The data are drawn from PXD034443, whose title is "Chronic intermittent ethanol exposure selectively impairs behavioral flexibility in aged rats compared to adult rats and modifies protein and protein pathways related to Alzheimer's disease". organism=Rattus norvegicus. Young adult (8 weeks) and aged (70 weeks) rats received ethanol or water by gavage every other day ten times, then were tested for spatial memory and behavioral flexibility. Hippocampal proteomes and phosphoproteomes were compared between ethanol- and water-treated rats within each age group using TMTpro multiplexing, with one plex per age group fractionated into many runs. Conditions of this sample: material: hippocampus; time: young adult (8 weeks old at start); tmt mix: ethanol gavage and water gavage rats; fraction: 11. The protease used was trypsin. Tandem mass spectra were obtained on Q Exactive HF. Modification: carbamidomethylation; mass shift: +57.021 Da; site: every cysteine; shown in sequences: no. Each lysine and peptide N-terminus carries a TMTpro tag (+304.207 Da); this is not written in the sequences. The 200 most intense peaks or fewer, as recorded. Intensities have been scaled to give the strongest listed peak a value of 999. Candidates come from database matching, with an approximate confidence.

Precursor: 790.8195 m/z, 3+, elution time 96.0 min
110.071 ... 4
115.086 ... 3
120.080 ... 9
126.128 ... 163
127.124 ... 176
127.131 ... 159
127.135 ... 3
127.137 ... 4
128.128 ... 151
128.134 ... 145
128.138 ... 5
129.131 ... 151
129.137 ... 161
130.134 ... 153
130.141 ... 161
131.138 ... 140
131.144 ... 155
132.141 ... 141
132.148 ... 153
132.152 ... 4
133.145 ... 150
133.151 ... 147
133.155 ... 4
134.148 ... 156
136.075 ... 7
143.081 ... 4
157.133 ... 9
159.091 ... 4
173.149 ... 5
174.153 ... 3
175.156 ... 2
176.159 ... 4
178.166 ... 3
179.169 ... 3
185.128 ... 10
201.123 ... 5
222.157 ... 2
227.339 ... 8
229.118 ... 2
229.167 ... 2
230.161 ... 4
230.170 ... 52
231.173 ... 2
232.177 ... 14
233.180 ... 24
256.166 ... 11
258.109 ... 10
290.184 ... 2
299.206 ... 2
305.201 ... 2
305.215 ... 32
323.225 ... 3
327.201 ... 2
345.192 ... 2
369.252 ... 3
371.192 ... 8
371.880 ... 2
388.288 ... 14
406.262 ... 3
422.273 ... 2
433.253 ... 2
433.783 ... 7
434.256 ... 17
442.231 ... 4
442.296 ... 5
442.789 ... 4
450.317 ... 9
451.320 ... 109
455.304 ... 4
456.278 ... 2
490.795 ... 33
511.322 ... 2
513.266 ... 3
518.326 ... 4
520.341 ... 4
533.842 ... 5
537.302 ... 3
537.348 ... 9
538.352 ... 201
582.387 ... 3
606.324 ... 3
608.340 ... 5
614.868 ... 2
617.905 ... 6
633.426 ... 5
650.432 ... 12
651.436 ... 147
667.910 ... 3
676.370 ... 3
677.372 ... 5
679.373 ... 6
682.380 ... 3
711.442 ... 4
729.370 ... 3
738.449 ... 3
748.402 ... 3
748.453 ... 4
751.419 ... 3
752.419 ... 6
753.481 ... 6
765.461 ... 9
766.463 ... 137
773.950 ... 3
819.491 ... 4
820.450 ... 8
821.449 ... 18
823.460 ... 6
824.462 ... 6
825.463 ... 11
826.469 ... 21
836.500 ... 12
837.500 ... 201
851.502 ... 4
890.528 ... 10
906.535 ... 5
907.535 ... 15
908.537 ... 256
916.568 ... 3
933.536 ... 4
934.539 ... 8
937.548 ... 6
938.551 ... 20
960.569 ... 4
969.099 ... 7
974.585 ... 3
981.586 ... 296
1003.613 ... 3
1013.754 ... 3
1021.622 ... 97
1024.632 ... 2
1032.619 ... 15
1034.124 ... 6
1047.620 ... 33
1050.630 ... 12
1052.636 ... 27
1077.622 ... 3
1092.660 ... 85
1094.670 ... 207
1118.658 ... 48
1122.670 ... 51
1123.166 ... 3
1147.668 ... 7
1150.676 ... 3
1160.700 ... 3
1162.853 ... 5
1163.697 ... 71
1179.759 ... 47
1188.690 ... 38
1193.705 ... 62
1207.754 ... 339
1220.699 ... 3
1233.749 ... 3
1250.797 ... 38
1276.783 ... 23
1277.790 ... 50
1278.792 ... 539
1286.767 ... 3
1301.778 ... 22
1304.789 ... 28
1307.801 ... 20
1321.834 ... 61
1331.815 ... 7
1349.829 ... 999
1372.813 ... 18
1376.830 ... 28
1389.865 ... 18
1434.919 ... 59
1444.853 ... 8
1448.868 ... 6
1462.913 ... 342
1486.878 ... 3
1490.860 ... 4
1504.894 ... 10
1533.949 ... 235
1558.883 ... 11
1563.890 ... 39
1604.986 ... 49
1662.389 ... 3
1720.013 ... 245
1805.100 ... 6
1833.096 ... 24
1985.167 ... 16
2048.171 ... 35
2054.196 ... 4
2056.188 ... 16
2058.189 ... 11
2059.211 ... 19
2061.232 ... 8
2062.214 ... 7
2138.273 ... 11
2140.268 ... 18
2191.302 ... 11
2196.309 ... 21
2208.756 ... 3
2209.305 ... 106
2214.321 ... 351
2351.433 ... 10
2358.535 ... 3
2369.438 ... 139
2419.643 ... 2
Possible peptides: {"EKDILAAIAADLSK": 0.99}
Monoisotopic mass: 2369.4351 Da
Bonds covered: 13 of 13
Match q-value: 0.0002
Precursor neutral mass: 2369.437 Da
Assignments: 115.086 int AA-CO, 126.128 reporter, 127.124 reporter, 127.131 reporter, 127.135 reporter, 127.137 reporter, 128.128 reporter, 128.134 reporter, 128.138 reporter, 129.131 reporter, 129.137 reporter, 130.134 reporter, 130.141 reporter, 131.138 reporter, 131.144 reporter, 132.141 reporter, 132.148 reporter, 132.152 reporter, 133.145 reporter, 133.151 reporter, 133.155 reporter, 134.148 reporter, 143.081 int AA, 157.133 int LA-CO, 185.128 int LA, 201.123 int LS, 229.118 int DI, 256.166 int LAA, 258.109 int AAD, 305.215 whole tag, 327.201 int AAIA, 369.252 int ILAA, 371.192 int IAAD, 406.262 a_1, 433.783 b_2²⁺, 434.256 b_1, 451.320 y_1, 520.341 y_2-H2O, 538.352 y_2, 633.426 y_3-H2O, 651.436 y_3, 748.453 y_4-H2O, 766.463 y_4, 819.491 y_5-H2O, 837.500 y_5, 851.502 b_11-H2O²⁺, 890.528 y_6-H2O, 908.537 y_6, 960.569 b_13²⁺, 969.099 y_13²⁺, 981.586 b_3, 1003.613 y_7-H2O, 1021.622 y_7, 1092.660 y_8, 1094.670 b_4, 1163.697 y_9, 1179.759 a_5, 1207.754 b_5, 1250.797 a_6, 1276.783 y_10, 1278.792 b_6, 1321.834 a_7, 1331.815 b_7-H2O, 1349.829 b_7, 1389.865 y_11, 1434.919 a_8, 1462.913 b_8, 1486.878 y_12-H2O, 1504.894 y_12, 1533.949 b_9, 1604.986 b_10, 1720.013 b_11, 1805.100 a_12, 1833.096 b_12